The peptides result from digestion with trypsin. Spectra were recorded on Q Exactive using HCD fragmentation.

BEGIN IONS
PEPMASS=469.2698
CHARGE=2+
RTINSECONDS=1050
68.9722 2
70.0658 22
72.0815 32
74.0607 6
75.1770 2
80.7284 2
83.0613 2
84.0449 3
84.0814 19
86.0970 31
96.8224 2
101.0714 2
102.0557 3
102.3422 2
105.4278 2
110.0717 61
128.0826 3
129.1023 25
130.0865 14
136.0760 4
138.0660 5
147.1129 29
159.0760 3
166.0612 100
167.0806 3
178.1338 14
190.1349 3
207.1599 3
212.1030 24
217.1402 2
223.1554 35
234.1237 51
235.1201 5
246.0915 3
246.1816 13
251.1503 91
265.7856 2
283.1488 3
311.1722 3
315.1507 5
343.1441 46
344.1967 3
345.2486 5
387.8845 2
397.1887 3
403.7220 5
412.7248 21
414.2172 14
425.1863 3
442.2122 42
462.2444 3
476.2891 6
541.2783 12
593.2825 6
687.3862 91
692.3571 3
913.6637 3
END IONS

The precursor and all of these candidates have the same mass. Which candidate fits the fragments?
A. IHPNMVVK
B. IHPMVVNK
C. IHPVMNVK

Chosen: A (IHPNMVVK). Matches (b and y ions) = 11 for A, 5 for B and 7 for C.

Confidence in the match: very strong, 99%
Fragment ions: imm. P 70.0658, imm. V 72.0815, imm. K-17 84.0814, imm. L/I 86.0970, imm. H 110.0717, y1-18 129.1023, y1-17 130.0865, y1 147.1129, int. PN 212.1030, a2 223.1554, int. HP 235.1201, int. NM 246.0915, y2 246.1816, b2 251.1503, int. PNM 343.1441, y6(2+) 344.1967, y3 345.2486, y7(2+) 412.7248, int. PNMV 442.2122, b4 462.2444, y4 476.2891, int. PNMVV 541.2783, b5 593.2825, y6 687.3862, b6 692.3571